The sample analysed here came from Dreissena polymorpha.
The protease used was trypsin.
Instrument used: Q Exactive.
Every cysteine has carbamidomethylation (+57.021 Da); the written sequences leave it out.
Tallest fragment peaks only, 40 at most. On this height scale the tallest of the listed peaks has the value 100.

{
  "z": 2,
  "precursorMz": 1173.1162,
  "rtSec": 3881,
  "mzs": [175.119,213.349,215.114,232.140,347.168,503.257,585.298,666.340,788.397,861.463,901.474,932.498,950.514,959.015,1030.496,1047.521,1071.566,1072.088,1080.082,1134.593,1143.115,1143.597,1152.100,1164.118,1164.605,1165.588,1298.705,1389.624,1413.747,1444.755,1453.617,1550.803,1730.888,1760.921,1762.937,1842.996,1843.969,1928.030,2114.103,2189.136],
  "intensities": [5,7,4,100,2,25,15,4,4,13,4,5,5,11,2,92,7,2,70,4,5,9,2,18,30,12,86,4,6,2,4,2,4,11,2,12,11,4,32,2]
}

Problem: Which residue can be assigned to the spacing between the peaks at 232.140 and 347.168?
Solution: Gap of 115.028 observed, consistent with residue mass 115.027 for aspartate (D).

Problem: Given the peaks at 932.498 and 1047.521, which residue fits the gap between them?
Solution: Spacing 115.023 -> aspartate (D), residue mass 115.027.

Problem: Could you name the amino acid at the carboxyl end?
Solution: The residue is arginine (R).

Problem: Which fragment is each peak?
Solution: {"y_1 +R": 175.119, "y_2 +G": 232.140, "y_3 +D": 347.168, "y_5 +GV": 503.257, "y_8 +GVE": 788.397, "y_9 +L": 901.474, "y_11 +GI": 1071.566, "y_14 +GGL": 1298.705, "y_15 +D": 1413.747, "y_16 +H": 1550.803, "y_18 +PI": 1760.921, "y_19 2+ +R": 959.015, "y_21 2+ +LE": 1080.082, "b_5": 585.298, "b_8 +PIH": 932.498, "b_9 +D": 1047.521, "b_13 2+": 666.340, "b_14 +I": 1444.755, "b_18": 1842.996, "b_19 2+ +G": 950.514, "b_21 +VD": 2114.103, "y_2-NH3": 215.114, "b_9-NH3": 1030.496, "precursor-H2O 2+": 1164.118, "precursor-NH3 2+": 1164.605}

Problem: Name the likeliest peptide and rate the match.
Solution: ADLERPIHDGGLGILGVEGVDGR
Certainty: 99%

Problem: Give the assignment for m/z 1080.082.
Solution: You are looking at y_21 2+ at m/z 1080.082, which corresponds to the last 21 residues (LERPIHDGGLGILGVEGVDGR), charge 2+.

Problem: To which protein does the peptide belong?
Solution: Lipoxygenase domain-containing protein (DPMN_013216, A0A9D4N7C5), residues 272 to 294.

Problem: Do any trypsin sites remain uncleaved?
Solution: No missed sites.